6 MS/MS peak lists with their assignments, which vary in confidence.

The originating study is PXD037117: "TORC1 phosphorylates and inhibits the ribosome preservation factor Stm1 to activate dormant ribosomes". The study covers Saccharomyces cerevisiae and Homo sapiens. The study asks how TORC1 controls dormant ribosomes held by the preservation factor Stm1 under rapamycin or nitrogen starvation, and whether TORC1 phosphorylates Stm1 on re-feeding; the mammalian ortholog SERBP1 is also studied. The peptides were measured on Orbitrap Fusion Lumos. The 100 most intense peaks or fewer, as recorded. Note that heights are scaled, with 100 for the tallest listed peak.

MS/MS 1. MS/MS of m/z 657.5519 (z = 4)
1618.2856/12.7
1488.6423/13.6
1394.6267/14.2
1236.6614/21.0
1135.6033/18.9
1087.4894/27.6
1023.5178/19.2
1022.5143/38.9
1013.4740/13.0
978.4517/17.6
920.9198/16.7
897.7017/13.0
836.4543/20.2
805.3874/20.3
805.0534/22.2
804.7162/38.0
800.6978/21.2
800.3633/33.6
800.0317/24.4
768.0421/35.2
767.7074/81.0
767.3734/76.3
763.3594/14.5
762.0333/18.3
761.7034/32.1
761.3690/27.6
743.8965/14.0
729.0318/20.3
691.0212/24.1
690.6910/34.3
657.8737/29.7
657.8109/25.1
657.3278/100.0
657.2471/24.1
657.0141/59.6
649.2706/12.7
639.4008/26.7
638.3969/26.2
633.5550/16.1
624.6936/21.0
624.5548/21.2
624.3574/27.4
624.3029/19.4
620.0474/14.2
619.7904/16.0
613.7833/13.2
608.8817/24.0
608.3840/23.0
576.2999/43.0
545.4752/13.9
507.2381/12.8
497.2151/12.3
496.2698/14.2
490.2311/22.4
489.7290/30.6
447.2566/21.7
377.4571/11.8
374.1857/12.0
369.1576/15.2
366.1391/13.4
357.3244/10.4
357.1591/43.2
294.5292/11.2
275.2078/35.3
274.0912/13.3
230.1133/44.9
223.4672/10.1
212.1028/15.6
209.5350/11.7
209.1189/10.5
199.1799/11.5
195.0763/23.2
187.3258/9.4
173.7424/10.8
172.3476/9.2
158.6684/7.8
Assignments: none
Best candidate: unassigned

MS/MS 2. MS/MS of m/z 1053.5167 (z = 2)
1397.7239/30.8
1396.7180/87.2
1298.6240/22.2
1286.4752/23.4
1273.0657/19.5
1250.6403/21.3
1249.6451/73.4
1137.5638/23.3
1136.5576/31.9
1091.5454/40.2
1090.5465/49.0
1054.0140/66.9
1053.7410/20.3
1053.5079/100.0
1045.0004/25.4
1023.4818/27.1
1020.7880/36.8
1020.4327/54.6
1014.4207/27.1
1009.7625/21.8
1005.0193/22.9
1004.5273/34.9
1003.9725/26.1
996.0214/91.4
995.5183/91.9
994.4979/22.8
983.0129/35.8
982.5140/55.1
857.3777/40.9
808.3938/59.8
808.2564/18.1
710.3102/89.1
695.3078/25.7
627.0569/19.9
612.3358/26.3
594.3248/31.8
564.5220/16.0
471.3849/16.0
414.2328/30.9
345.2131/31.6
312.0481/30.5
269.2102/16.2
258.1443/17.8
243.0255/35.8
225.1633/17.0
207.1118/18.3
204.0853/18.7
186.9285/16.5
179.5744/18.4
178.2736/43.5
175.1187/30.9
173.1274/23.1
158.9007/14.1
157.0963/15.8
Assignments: none
Best candidate: no confident match

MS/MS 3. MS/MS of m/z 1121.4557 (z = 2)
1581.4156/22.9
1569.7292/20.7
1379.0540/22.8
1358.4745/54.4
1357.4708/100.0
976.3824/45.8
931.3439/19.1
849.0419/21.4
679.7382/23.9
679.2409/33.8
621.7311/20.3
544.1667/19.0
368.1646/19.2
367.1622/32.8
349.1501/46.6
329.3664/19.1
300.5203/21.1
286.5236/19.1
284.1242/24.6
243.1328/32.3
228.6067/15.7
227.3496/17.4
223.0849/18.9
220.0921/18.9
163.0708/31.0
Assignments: none
Best candidate: unassigned

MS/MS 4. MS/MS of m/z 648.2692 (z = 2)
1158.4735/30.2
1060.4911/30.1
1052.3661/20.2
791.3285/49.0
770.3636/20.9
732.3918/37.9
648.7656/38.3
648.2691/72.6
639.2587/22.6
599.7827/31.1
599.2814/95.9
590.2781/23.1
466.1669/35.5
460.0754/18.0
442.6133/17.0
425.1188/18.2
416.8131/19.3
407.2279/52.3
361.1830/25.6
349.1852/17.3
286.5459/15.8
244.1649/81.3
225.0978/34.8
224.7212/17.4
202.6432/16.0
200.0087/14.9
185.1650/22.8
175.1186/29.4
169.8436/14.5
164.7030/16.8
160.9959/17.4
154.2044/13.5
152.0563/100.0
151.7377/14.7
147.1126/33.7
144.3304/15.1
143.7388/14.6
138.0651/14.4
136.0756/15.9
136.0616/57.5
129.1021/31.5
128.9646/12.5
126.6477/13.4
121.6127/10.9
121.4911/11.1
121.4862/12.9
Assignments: 129.10 y1-H2O, 136.08 immonium Y, 147.11 y1, 225.10 b2, 244.16 y2, 407.23 y3, 466.17 b5-H3PO4, 599.28 parent-H3PO4++, 599.78 parent-H3PO4++ iso1, 639.26 parent-H2O++, 648.27 parent++, 648.77 parent++ iso1, 732.39 y6, 791.33 b8-H3PO4, 1052.37 b9, 1060.49 y10-H3PO4, 1158.47 y10
Best candidate: HSDGS[+79.9663]PLDYPK (confidence 95%)
Calculated monoisotopic mass: 1294.5231 Da; Precursor mass error: +0.6 ppm; Explained intensity: 54%; Order taken from the database: D3-S5, P6-D8

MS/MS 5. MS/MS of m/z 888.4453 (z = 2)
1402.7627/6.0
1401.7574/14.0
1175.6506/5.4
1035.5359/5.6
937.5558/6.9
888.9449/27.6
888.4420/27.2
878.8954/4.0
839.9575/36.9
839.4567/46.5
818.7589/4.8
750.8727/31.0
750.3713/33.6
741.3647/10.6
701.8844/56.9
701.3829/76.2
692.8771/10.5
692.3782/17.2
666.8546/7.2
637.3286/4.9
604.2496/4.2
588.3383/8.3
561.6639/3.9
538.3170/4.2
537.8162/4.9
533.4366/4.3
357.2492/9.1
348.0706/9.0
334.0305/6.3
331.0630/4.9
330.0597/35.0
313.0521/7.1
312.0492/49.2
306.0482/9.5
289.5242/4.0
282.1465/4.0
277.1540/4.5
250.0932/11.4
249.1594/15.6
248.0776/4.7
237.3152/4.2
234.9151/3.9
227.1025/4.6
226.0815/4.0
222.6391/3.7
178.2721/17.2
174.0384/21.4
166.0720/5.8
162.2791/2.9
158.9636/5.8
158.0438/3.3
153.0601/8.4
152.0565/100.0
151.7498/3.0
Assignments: none
Best candidate: unassigned

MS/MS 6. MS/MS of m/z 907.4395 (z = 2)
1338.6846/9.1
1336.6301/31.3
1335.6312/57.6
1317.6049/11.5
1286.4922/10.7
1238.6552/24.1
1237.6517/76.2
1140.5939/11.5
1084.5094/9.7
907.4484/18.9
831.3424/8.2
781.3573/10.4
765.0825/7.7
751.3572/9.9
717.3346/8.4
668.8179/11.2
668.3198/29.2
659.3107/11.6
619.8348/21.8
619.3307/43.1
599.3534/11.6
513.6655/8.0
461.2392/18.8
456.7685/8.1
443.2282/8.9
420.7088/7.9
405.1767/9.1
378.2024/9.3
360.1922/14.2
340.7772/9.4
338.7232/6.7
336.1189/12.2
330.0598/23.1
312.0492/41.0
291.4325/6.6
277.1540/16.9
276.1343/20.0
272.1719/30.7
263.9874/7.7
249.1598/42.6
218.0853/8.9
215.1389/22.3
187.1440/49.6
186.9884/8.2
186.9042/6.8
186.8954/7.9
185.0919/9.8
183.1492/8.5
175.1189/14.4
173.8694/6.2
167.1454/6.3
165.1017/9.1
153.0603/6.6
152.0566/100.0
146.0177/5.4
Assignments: none
Best candidate: not identified